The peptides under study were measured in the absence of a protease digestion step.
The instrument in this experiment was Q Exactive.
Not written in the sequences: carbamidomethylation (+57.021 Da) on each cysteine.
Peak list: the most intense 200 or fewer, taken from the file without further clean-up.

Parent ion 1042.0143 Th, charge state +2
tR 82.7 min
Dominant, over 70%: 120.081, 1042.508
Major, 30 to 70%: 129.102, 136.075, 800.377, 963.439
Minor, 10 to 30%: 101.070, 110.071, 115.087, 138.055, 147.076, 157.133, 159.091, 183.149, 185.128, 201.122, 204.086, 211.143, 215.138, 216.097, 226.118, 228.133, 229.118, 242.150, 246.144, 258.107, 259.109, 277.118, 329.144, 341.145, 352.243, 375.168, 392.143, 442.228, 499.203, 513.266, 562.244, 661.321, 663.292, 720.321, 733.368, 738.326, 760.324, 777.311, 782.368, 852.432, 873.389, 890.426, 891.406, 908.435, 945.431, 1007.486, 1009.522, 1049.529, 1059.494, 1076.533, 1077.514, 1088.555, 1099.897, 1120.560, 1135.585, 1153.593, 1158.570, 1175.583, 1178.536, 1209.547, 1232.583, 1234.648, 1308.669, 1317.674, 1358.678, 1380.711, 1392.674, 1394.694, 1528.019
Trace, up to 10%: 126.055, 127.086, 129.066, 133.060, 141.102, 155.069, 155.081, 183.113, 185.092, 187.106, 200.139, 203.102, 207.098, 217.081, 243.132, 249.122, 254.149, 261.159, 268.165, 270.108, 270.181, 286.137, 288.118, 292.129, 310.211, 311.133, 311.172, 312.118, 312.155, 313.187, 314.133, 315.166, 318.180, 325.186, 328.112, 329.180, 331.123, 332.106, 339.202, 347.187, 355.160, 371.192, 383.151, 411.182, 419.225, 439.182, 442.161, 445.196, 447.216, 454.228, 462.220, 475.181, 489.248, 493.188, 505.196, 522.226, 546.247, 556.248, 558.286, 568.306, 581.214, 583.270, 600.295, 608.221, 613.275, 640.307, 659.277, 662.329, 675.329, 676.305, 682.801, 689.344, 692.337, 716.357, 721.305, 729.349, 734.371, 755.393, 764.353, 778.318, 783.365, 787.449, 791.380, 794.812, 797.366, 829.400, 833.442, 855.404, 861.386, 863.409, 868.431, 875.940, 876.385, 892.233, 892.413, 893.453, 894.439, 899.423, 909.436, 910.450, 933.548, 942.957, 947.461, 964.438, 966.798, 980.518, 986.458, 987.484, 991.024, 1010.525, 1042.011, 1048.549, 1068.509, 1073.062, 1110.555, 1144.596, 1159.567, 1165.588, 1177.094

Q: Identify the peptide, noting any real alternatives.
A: ALQEASEAYLVGLFEDTNL (very high, 99%)

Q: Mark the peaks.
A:
246.144  y2+
347.187  y3+
462.220  y4+
738.326  y6+
908.435  y8+
185.128  b2+
313.187  b3+
442.228  b4+
513.266  b5+
600.295  b6+
800.377  b8+
963.439  b9+
1076.533  b10+
1175.583  b11+
228.133  y2-H2O+
229.118  y2-NH3+
329.180  y3-H2O+
445.196  y4-NH3+
720.321  y6-H2O+
721.305  y6-NH3+
890.426  y8-H2O+
891.406  y8-NH3+
583.270  b6-NH3+
782.368  b8-H2O+
945.431  b9-H2O+
1059.494  b10-NH3+
1158.570  b11-NH3+
157.133  a2+
1042.011  parent++
270.108  internal EAS-H2O
270.181  internal LVG
288.118  internal EAS
311.133  internal QEA-H2O
318.180  internal GLF
329.144  internal QEA
331.123  internal DTN
371.192  internal LQE
392.143  internal FED
493.188  internal FEDT
101.070  immonium Q
120.081  immonium F
136.075  immonium Y
783.365  b8-H2O+ isotope
892.413  y8-NH3+ isotope
909.436  y8+ isotope
964.438  b9+ isotope
1159.567  b11-NH3+ isotope